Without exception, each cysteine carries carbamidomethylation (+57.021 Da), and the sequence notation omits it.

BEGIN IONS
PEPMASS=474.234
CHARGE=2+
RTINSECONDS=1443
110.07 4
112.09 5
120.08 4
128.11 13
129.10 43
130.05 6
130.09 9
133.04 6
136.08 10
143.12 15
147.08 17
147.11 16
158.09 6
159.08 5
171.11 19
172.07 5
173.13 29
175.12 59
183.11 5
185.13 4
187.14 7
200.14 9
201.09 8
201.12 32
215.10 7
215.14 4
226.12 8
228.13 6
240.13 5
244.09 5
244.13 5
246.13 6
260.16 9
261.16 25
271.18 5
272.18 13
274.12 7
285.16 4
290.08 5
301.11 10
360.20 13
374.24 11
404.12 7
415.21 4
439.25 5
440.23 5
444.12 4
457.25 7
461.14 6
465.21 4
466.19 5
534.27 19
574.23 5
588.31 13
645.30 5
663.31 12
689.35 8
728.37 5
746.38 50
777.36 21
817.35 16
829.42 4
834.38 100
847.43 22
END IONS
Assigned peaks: 129.10 y1-H2O, 130.09 y1-NH3, 133.04 immonium C(cam), 143.12 a2, 147.11 y1, 171.11 b2, 244.13 y2-NH3, 261.16 y2, 285.16 b3, 301.11 int GNE, 374.24 y3, 404.12 int NEC, 461.14 int GNEC, 534.27 y4, 574.23 b5, 645.30 y5-H2O, 663.31 y5, 777.36 y6, 817.35 y7-NH3, 834.38 y7
Top hit: IGNECLNK
Posterior probability: 0.99
Next best: nothing close
Matched intensity: 44%
Protein: Charged multivesicular body protein 6 (CHMP6, A0AAA9TUU3)
Species: Bos taurus
Observed mass: 946.453 Da
Residues the ladder does not order: none

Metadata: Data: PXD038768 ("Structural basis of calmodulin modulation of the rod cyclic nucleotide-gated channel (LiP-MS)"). The origin of the sample is Bos taurus. Limited proteolysis coupled to mass spectrometry (LiP-MS) was used to map structural changes in the rod cyclic nucleotide-gated channel when it binds calmodulin, directly in native bovine rod outer segment membranes. Membrane suspensions were incubated with increasing amounts of calmodulin (0-3 ug) and briefly digested with proteinase K (LiP), or mock-treated with water as trypsin-only controls, in quadruplicates. Sample details: material: rod outer segment membranes. Proteolysis: trypsin. Measured on Orbitrap Exploris 480 (HCD).